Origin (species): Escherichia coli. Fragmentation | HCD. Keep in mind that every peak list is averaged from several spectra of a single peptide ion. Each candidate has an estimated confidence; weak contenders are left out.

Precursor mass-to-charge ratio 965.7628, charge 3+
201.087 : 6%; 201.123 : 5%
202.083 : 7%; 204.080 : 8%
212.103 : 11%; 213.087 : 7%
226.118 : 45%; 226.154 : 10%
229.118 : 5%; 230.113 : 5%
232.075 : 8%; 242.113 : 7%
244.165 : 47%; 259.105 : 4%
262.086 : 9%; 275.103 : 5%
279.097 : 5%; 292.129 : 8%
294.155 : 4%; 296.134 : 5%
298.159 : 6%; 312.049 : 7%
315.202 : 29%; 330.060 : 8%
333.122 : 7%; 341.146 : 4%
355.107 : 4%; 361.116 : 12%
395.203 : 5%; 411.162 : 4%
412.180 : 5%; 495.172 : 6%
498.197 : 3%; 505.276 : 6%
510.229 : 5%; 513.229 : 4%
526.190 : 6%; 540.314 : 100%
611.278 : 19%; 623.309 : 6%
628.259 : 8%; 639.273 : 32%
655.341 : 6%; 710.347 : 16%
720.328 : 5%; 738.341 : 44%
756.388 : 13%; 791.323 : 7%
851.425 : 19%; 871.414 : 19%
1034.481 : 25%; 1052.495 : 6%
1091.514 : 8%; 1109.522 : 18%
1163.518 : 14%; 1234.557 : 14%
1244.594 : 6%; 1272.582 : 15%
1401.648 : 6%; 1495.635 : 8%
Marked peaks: 244.165 (y2) | 315.202 (y3) | 540.314 (y5) | 655.341 (y6) | 756.388 (y7) | 871.414 (y8) | 1034.481 (y9) | 1163.518 (y10) | 1234.557 (y11) | 1495.635 (y13) | 229.118 (b2) | 639.273 (b6) | 738.341 (b7) | 851.425 (b8) | 1052.495 (b10) | 1109.522 (b11) | 1272.582 (b12) | 226.154 (y2-H2O) | 720.328 (b7-H2O) | 1091.514 (b11-H2O) | 201.123 (a2) | 611.278 (a6) | 710.347 (a7) | 1244.594 (a12) | 201.087 (int(AE)) | 202.083 (int(NS)) | 204.080 (int(C[+57.0215]A-CO)) | 212.103 (int(QT-H2O)) | 213.087 (int(DP)) | 226.118 (int(PQ)) | 230.113 (int(QT)) | 232.075 (int(C[+57.0215]A)) | 259.105 (int(NSG)) | 262.086 (int(TC[+57.0215])) | 279.097 (int(YD)) | 292.129 (int(YQ)) | 294.155 (int(GHV)) | 296.134 (int(TGH)) | 333.122 (int(TC[+57.0215]A)) | 341.146 (int(DPQ)) | 361.116 (int(C[+57.0215]AE)) | 395.203 (int(TGHV)) | 411.162 (int(DTGH)) | 412.180 (int(DPQA)) | 495.172 (int(YDTD))
Candidate sequences:
1. LDDTGHVINSGYQTC[+57.0215]AEYDTDPQAPK - 99%
PTMs: carbamidomethylation on C15
Elemental formula: C122H183N33O47S